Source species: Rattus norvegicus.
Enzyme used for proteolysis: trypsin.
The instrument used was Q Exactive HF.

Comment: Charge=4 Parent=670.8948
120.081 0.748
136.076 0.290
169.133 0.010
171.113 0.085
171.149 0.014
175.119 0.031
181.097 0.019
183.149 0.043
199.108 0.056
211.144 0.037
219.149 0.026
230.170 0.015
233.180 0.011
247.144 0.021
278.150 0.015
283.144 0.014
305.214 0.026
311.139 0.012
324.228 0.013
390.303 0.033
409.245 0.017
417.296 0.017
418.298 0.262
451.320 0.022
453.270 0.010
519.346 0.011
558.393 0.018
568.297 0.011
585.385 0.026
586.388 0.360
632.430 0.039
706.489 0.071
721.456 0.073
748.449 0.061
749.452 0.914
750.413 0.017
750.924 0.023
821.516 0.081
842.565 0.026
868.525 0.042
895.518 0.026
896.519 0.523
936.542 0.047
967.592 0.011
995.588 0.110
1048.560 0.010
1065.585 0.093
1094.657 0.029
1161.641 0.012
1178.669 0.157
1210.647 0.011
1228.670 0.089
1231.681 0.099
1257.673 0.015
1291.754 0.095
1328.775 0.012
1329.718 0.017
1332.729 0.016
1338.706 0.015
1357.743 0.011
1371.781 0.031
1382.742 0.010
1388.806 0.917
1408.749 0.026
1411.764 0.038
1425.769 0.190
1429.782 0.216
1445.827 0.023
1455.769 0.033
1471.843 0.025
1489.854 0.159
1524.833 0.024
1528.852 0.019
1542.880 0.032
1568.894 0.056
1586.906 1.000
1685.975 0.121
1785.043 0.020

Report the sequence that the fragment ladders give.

The precursor ion (m/z 670.8948, charge 4+) has a neutral mass of 2679.550 Da.

Series: y; read from: C-terminus; start: water plus a proton (19.018):
y1 175.119: +156.101 = R
y3 706.489: +531.370 = a gap that fits K(+304.21) + V (order open)
y4 821.516: +115.027 = D
y5 936.542: +115.026 = D
y6 1065.585: +129.043 = E
y7 1178.669: +113.084 = L/I
y8 1291.754: +113.085 = L/I
y9 1388.806: +97.052 = P
y10 1489.854: +101.048 = T
y11 1586.906: +97.052 = P
y12 1685.975: +99.069 = V
y13 1785.043: +99.068 = V
Beyond the last y ion, up to the whole peptide (MH+): 895.51 = a stretch of undetermined residues

b series | from N-terminus | start H+ (1.007):
b1 418.298: +417.291 = L/I with the terminal +304.21
b3 586.388: +168.090 = a gap that fits A + P (order open)
b4 749.452: +163.064 = Y
b5 896.519: +147.067 = F
b6 995.588: +99.069 = V
b7 1094.657: +99.069 = V

Result: [TMTpro]-L{168.090}YFVVPTPLLEDD{531.370}R, incomplete where a mass is shown. Mass does not tell L from I, so L stands for either.

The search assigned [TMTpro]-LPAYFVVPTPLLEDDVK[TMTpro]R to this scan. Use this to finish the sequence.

Gap 168.090 -> PA (168.090)
Gap 531.370 -> VK[TMTpro] (531.371)
Total: 2679.550 Da calculated, 2679.550 Da from the precursor.

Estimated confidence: very high
Identified fragments: [(120.081, "immonium F"), (136.076, "immonium Y"), (171.113, "PT-CO internal"), (175.119, "y1"), (181.097, "PT-H2O internal"), (183.149, "PL-CO internal"), (199.108, "PT internal"), (211.144, "PL internal"), (219.149, "FV-CO internal"), (247.144, "FV internal"), (283.144, "YF-CO internal"), (305.214, "cleaved tag"), (311.139, "YF internal"), (324.228, "PLL internal"), (390.303, "a1"), (409.245, "PTPL internal"), (418.298, "b1"), (453.270, "PLLE internal"), (558.393, "a3"), (568.297, "PLLED internal"), (586.388, "b3"), (706.489, "y3"), (721.456, "a4"), (749.452, "b4"), (821.516, "y4"), (868.525, "a5"), (896.519, "b5"), (936.542, "y5"), (967.592, "a6"), (995.588, "b6"), (1048.560, "y6-NH3"), (1065.585, "y6"), (1094.657, "b7"), (1161.641, "y7-NH3"), (1178.669, "y7"), (1291.754, "y8"), (1388.806, "y9"), (1471.843, "y10-H2O"), (1489.854, "y10"), (1568.894, "y11-H2O"), (1586.906, "y11"), (1685.975, "y12"), (1785.043, "y13")]